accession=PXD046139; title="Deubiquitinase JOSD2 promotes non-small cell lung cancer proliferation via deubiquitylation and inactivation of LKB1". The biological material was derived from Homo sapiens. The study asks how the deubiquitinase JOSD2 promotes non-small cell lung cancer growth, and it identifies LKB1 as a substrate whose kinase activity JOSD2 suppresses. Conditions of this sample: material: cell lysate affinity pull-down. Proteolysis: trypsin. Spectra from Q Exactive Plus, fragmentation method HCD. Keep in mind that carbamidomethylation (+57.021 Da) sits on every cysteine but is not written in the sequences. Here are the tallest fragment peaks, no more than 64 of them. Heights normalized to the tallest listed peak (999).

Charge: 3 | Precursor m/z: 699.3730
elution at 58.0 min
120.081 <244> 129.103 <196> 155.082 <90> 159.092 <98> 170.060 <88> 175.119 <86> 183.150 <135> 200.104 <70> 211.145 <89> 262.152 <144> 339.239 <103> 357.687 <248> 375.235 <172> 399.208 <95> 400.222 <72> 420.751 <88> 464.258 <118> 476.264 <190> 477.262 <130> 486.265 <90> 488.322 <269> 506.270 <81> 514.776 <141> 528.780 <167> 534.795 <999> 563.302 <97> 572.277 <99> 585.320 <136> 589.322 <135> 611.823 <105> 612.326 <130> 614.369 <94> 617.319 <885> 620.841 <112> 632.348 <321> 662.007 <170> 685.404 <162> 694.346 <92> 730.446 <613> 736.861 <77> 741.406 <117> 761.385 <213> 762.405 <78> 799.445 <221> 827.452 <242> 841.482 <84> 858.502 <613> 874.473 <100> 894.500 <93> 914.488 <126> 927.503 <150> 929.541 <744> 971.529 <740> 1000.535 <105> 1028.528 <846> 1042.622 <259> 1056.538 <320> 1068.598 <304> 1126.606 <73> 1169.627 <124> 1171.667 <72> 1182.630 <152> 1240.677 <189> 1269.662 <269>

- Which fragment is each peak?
  175.119,y1
476.264,y4
632.348,y6
761.385,y7
874.473,y8
971.529,y9
1068.598,y10
534.795,y10++
1182.630,y12
1269.662,y13
617.319,b6
357.687,b7++
827.452,b8
914.488,b9
486.265,b10++
1028.528,b11
514.776,b11++
563.302,b12++
611.823,b13++
477.262,y9-H2O++
589.322,a6
1000.535,a11
155.082,int(GP)
183.150,int(PL-CO)
200.104,int(AQ)
211.145,int(PL)
120.081,imm F
612.326,b13++ 13C

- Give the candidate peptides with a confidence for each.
  1. RAQGGFPLSGGPPLEGVGPFR (99%)

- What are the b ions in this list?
  b6, b7, b8, b9, b10, b11, b12 and b13.

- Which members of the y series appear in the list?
  y1, y4, y6, y7, y8, y9, y10, y12 and y13.